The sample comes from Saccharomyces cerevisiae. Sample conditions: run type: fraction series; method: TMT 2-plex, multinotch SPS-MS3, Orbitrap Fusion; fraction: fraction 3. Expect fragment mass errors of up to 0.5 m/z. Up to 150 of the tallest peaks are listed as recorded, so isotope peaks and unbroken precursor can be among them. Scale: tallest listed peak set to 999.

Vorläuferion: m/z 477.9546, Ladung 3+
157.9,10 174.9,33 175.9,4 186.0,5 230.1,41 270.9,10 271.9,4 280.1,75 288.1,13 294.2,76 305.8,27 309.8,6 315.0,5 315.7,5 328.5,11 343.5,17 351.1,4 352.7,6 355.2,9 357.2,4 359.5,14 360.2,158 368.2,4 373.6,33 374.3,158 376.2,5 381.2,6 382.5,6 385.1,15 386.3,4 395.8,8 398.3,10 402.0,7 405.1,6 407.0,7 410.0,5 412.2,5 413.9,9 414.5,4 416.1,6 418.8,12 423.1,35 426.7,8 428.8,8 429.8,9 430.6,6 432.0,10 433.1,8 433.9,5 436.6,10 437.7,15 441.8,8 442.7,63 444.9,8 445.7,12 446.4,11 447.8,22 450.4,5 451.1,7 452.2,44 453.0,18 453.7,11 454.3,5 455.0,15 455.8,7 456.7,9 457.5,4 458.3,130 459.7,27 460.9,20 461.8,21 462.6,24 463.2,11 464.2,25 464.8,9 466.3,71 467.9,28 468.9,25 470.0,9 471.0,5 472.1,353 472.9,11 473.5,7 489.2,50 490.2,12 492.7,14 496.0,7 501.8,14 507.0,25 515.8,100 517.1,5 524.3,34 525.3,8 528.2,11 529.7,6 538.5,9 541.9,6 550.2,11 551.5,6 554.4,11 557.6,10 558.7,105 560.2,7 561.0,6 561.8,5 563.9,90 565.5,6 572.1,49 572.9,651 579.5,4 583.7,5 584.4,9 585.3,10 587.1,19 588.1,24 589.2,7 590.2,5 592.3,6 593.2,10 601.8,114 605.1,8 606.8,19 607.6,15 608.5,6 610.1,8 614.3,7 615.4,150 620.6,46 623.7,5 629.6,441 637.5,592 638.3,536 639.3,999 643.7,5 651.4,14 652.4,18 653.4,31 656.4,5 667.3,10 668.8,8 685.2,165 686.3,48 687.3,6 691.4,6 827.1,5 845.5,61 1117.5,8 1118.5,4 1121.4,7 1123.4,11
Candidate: (+229.16)-K(+229.16)C(+57.02)PVSNLR
Probability: 0.99
Elemental formula: C56[13C]8H112N16[15N]2O16S
Intensity explained: 29%
Backbone bonds with an ion: 7 of 7
Protein's organism: Saccharomyces cerevisiae
Residues the ladder does not order: none
Peak assignments: 174.9 -> y1 | 294.2 -> b1++ | 374.3 -> b2++ | 489.2 -> y4 | 490.2 -> y4 13C | 515.8 -> b5++ | 563.9 -> b6-H2O++ | 572.9 -> b6++ | 588.1 -> y5 | 589.2 -> y5 13C | 629.6 -> b7++ | 685.2 -> y6 | 686.3 -> y6 13C | 845.5 -> y7